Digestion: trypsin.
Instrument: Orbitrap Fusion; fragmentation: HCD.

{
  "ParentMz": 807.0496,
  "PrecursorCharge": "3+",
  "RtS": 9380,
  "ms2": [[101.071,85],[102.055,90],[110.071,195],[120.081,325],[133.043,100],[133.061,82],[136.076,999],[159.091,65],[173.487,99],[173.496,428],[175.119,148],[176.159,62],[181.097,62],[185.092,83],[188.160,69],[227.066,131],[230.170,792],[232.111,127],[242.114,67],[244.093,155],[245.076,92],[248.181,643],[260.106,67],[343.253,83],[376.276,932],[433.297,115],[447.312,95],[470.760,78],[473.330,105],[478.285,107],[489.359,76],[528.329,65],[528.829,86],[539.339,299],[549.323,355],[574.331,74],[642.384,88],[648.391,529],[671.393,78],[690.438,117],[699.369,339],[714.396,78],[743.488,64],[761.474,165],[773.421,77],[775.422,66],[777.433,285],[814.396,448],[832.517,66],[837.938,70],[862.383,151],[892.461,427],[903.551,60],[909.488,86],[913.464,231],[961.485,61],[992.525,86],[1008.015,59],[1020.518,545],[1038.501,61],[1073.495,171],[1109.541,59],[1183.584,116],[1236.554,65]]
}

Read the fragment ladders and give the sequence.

With a charge of 3+, the precursor at m/z 807.0496 amounts to 2418.127 Da as a neutral molecule.

y series, reading in from the C-terminus, initial value water plus a proton (19.018):
y1 376.276: +357.258 = K(+229.16)
y2 539.339: +163.063 = Y
y3 699.369: +160.030 = C(+57.02)
y4 814.396: +115.027 = D
y5 913.464: +99.068 = V
y6 1073.495: +160.031 = C(+57.02)
y7 1236.554: +163.059 = Y
The gap from the last y ion to the whole peptide (MH+) is 1182.58, which corresponds to a stretch that the mass alone does not identify

Series: b; read from: N-terminus; start: a proton (1.007):
b2 478.285: +477.278 = a gap (could be F + T, after taking off the terminal +229.16, in either order)
b3 549.323: +71.038 = A
b4 648.391: +99.068 = V
b5 777.433: +129.042 = E
b6 892.461: +115.028 = D
b7 1020.518: +128.057 = Q
b8 1183.584: +163.066 = Y

Together the steps give {477.278}AVEDQYYC[Carbamidomethyl]VDC[Carbamidomethyl]YK[TMT6plex], with each open stretch written as its mass.

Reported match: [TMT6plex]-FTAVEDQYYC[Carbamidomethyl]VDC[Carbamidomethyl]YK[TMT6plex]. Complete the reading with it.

The gap of 477.278 is [TMT6plex]-FT, calculated 477.279.
Peptide mass: 2418.128 Da (calculated).

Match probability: 0.99
Fragment ions: 376.276 y1; 539.339 y2; 699.369 y3; 814.396 y4; 913.464 y5; 1073.495 y6; 1236.554 y7; 478.285 b2; 549.323 b3; 648.391 b4; 777.433 b5; 892.461 b6; 1020.518 b7; 1183.584 b8; 992.525 a7; 227.066 int ED-H2O; 232.111 int C[Carbamidomethyl]V-CO; 244.093 int DQ; 245.076 int ED; 260.106 int C[Carbamidomethyl]V; 101.071 imm. Q; 102.055 imm. E; 120.081 imm. F; 133.043 imm. C(cam); 136.076 imm. Y; 230.170 whole tag